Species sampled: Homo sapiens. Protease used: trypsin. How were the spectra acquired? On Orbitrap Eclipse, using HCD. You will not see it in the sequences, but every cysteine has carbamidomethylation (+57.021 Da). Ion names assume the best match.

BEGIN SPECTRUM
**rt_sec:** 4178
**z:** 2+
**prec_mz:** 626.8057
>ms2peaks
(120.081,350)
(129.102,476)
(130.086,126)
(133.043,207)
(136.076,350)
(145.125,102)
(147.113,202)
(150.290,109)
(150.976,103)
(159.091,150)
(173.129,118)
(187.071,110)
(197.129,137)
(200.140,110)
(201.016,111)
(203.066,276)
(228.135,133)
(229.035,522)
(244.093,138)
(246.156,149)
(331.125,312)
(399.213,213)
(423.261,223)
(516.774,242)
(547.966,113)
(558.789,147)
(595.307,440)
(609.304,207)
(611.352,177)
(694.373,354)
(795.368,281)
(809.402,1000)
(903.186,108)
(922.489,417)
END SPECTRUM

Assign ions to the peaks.
129.102 y1-H2O+, 130.086 y1-NH3+, 136.076 imm(Y), 147.113 y1+, 203.066 b2+, 244.093 internal-DQ, 331.125 b3+, 423.261 y3+, 516.774 y9-H2O++, 595.307 y5+, 694.373 y6+, 809.402 y7+, 922.489 y8+

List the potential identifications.
SDQLDVGDYIK (confidence 0.99)

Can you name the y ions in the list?
y1, y3, y5, y6, y7 and y8.

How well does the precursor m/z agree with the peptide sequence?
The calculated m/z is 626.8064, so the error is -1.2 ppm.

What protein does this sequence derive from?
Glutamate receptor-interacting protein 1 (GRIP1, Q9Y3R0), residues 92 to 102.